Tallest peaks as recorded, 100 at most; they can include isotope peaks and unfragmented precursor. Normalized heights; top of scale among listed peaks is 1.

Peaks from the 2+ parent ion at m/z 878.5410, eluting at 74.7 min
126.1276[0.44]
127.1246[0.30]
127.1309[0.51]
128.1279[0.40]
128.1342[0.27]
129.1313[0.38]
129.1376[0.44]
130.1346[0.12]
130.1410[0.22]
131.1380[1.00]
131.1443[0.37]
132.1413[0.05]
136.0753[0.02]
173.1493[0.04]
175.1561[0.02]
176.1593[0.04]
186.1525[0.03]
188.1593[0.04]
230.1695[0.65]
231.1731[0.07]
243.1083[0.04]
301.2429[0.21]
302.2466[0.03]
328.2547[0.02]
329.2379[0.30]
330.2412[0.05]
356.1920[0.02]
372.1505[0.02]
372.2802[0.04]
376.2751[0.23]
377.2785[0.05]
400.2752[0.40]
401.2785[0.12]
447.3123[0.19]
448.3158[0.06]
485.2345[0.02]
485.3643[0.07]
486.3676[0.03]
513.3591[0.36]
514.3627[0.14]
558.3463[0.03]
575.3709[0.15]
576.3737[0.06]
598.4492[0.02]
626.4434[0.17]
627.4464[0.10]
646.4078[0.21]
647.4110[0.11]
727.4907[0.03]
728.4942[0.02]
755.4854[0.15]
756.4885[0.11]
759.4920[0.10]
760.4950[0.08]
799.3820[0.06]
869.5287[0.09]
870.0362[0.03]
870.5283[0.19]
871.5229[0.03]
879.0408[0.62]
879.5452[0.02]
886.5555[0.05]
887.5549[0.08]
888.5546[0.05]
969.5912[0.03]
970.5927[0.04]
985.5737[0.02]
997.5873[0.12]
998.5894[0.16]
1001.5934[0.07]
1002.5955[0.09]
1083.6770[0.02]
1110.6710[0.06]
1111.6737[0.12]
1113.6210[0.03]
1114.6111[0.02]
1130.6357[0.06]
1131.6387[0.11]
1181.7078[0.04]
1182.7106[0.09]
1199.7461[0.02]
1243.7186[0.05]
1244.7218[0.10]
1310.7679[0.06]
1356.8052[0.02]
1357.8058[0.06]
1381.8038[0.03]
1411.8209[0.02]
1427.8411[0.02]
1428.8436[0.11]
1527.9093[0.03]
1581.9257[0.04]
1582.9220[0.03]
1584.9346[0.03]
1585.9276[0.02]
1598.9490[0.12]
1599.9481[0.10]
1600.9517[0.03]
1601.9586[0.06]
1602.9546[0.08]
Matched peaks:
y1 +K[+229.1629]	376.2751
y2 +A	447.3123
y3 +Q	575.3709
y4 +A	646.4078
y5 +L	759.4920
y6 +Q	887.5549
y7 +N	1001.5934
y8 +E	1130.6357
y9 +L	1243.7186
y10 +L	1356.8052
y11 +A	1427.8411
b1 +[+229.1629]-V	329.2379
b2 +A	400.2752
b3 +L	513.3591
b4 +L	626.4434
b5 +E	755.4854
b6 +N	869.5287
b7 +Q	997.5873
b8 +L	1110.6710
b9 +A	1181.7078
y3-NH3	558.3463
y6-NH3	870.5283
a1	301.2429
a2	372.2802
a3	485.3643
a4	598.4492
a5	727.4907
a7	969.5912
NQ internal	243.1083
NQL internal	356.1920
ENQ internal	372.1505
LENQ internal	485.2345
cleaved tag	230.1695
reporter	126.1276
reporter	127.1246
reporter	127.1309
reporter	128.1279
reporter	128.1342
reporter	129.1313
reporter	129.1376
reporter	130.1346
reporter	130.1410
reporter	131.1380
reporter	131.1443
reporter M+1	132.1413
cleaved tag M+1	231.1731
a1 M+1	302.2466
b1 M+1	330.2412
y1 M+1	377.2785
b2 M+1	401.2785
y2 M+1	448.3158
a3 M+1	486.3676
b3 M+1	514.3627
y3 M+1	576.3737
b4 M+1	627.4464
y4 M+1	647.4110
a5 M+1	728.4942
b5 M+1	756.4885
y5 M+1	760.4950
y6 M+1	888.5546
a7 M+1	970.5927
y7 M+1	1002.5955
Proposed peptides:
- [+229.1629]-VALLENQLAQAK[+229.1629], probability 99%
Modifications: a TMT 6/10/11-plex tag on the N-terminus and a TMT 6/10/11-plex tag on K12; Molecular formula: C73[13C]8H140N18[15N]2O22; Error: +0.8 ppm; Cleavages seen: 11 of 11; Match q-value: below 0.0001; Precursor neutral mass: 1755.067 Da; Order not shown by the fragments: none

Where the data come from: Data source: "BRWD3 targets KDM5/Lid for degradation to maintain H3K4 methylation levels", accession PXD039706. Sample: Drosophila melanogaster. Experimental condition: material: embryos; time: 18-24 h after egg laying; extract: anti-HA immunoprecipitation; mixed conditions: BRWD3-HA IP and Oregon-R control IP, 3 replicates each. The proteins underwent trypsin digestion. MS/MS on Orbitrap Fusion, fragmentation by HCD.